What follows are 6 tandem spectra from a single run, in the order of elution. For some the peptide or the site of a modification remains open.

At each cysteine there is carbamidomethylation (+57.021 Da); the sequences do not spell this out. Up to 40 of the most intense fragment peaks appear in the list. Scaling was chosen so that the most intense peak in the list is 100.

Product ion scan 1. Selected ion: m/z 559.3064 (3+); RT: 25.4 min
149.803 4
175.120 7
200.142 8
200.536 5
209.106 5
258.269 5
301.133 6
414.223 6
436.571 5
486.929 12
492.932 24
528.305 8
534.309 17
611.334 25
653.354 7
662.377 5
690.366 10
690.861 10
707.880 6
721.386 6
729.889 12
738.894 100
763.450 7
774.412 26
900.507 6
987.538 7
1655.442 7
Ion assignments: 175.120 [y1], 534.309 [y4], 763.450 [y6], 900.507 [y7], 987.538 [y8], 611.334 [y10++], 690.366 [y12++], 738.894 [y13++], 492.932 [y13+++], 774.412 [y14++], 200.142 [b2], 729.889 [y13-H2O++]
Proposed sequence: KAPGTPHSHTKPYVR
Certainty: 99%
Could also be: none found
Precursor error: +1.2 ppm; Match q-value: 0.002; Protein match: Large ribosomal subunit protein eL18 (RPL18, Q07020); Observed mass: 1674.897 Da; Stretches of unproven order: G4-T5, P6-H7, T10-K11, P12-V14

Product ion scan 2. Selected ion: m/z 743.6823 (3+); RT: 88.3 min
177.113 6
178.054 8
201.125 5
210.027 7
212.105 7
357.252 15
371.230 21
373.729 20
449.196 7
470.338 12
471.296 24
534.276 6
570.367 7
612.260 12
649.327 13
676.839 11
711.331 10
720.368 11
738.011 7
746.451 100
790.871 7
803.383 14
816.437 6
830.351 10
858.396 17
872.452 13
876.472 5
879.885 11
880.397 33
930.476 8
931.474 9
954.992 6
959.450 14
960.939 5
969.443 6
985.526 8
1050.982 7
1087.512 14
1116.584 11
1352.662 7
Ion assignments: -
Proposed sequence: unidentified
Observed mass: 2228.025 Da

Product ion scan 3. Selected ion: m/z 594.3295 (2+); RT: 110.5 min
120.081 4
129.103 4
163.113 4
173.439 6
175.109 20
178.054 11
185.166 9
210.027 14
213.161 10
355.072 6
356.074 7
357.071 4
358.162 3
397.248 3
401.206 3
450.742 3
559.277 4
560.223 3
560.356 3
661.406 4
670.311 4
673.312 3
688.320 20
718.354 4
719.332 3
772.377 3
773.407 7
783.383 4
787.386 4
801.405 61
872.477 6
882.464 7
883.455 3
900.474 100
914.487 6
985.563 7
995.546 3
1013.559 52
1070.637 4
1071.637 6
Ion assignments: 175.109 [y2], 559.277 [b5], 688.320 [b6], 801.405 [b7], 401.206 [b7++], 900.474 [b8], 450.742 [b8++], 1013.559 [b9], 670.311 [b6-H2O], 882.464 [b8-H2O], 883.455 [b8-NH3], 995.546 [b9-H2O], 773.407 [a7], 872.477 [a8], 985.563 [a9], 185.166 [int IV-CO], 213.161 [int IV], 358.162 [int IDE]
Proposed sequence: KSDIDEIVLVG
Certainty: 99%
Could also be: none found
Precursor error: -0.1 ppm; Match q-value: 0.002; Protein match: Endoplasmic reticulum chaperone BiP (HSPA5, P11021); Observed mass: 1186.644 Da; Stretches of unproven order: K1-D5, V10-G11

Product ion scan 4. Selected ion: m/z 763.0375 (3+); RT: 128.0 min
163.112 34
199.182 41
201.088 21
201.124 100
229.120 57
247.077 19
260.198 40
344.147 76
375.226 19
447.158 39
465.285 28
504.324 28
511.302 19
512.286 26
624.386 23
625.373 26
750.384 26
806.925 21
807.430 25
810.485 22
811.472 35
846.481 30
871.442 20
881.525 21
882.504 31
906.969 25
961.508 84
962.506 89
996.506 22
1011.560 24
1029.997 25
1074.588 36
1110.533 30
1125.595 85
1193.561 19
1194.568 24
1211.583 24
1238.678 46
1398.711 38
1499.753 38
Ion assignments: 260.198 [y2], 375.226 [y3], 512.286 [y4], 625.373 [y5], 811.472 [y7], 882.504 [y8], 1011.560 [y9], 1125.595 [y10], 1238.678 [y11], 1398.711 [y12], 1499.753 [y13], 750.384 [y13++], 806.925 [y14++], 871.442 [y15++], 906.969 [y16++], 1029.997 [y18++], 229.120 [b2], 344.147 [b3], 201.124 [a2], 201.088 [int AE], 247.077 [int DM], 447.158 [int EDMA], 807.430 [y14++ M+1]
Proposed sequence: VEDMAELTCLNEASVLHN[+0.9840]LK
Certainty: 98%
Could also be: none found
Precursor error: +1.5 ppm; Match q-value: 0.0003; Observed mass: 2286.091 Da; Stretches of unproven order: V1-E2, S14-V15, L19-K20

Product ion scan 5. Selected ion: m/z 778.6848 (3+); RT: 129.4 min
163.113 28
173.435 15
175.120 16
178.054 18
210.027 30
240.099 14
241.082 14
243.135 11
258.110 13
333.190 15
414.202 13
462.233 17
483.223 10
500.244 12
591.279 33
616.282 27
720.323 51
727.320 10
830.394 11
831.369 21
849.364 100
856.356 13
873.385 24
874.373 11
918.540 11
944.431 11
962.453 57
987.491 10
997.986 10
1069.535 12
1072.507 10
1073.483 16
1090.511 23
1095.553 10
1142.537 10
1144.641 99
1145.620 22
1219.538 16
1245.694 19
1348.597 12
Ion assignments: 175.120 [y1], 333.190 [y3], 462.233 [y4], 591.279 [y5], 720.323 [y6], 849.364 [y7], 962.453 [y8], 1090.511 [y9], 1348.597 [y11], 616.282 [b5], 873.385 [b7], 944.431 [y8-H2O], 1072.507 [y9-H2O], 1073.483 [y9-NH3], 727.320 [b6-NH3], 856.356 [b7-NH3], 240.099 [int QE-H2O], 243.135 [int EL], 258.110 [int QE]
Proposed sequence: MQQN[+0.9840]IQELEEQLEEEESAR
Certainty: 50%
Could also be: MQ[+0.9840]QNIQELEEQLEEEESAR (prob. 30%); MQQ[+0.9840]NIQELEEQLEEEESAR (prob. 15%)
The site of the modification is ambiguous.
Protein match: Myosin-9 (MYH9, P35579); Observed mass: 2333.033 Da

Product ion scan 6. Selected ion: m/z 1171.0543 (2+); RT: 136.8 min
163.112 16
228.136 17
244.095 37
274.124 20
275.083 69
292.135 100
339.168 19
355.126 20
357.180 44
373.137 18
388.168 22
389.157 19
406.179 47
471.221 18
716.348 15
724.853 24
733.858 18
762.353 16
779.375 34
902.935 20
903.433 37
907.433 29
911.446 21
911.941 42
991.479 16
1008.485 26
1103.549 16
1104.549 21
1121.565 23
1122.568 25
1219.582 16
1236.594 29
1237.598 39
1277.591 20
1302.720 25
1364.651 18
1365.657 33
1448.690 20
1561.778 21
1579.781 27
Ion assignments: 292.135 [y2], 406.179 [y3], 762.353 [y6], 373.137 [b3], 779.375 [b7], 907.433 [b8], 1008.485 [b9], 1121.565 [b10], 1236.594 [b11], 1365.657 [b12], 733.858 [b13++], 1579.781 [b14], 911.941 [b16++], 274.124 [y2-H2O], 388.168 [y3-H2O], 389.157 [y3-NH3], 355.126 [b3-H2O], 1103.549 [b10-H2O], 1104.549 [b10-NH3], 1219.582 [b11-NH3], 1448.690 [b13-H2O], 724.853 [b13-H2O++], 1561.778 [b14-H2O], 902.935 [b16-H2O++], 903.433 [b16-NH3++], 228.136 [int LN], 244.095 [int EN], 275.083 [int NC], 339.168 [int LNE-H2O], 357.180 [int LNE], 471.221 [int NELN], 1122.568 [b10 M+1], 1237.598 [b11 M+1]
Proposed sequence: EENVGLHQTLDQ[+0.9840]TLNELNCI
Certainty: 85%
Could also be: none found
Precursor error: +1.6 ppm; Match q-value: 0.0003; Protein match: Tropomyosin alpha-4 chain (TPM4, P67936); Observed mass: 2340.094 Da; Stretches of unproven order: E1-N3, V4-H7, N15-E16, C19-I20

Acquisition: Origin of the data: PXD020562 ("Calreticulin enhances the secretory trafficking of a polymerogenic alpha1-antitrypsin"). Source organism: Homo sapiens. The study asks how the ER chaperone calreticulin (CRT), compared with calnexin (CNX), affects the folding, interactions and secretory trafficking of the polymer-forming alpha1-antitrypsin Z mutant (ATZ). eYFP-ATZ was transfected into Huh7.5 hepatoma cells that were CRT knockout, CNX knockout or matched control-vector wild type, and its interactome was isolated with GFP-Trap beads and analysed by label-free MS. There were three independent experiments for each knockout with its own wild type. Sample details: strain: Huh7.5; material: hepatoma cells; treatment: transfected with eYFP-ATZ; extract: GFP-Trap pull-down of eYFP-ATZ. The sample was digested using trypsin. Fragmented using HCD.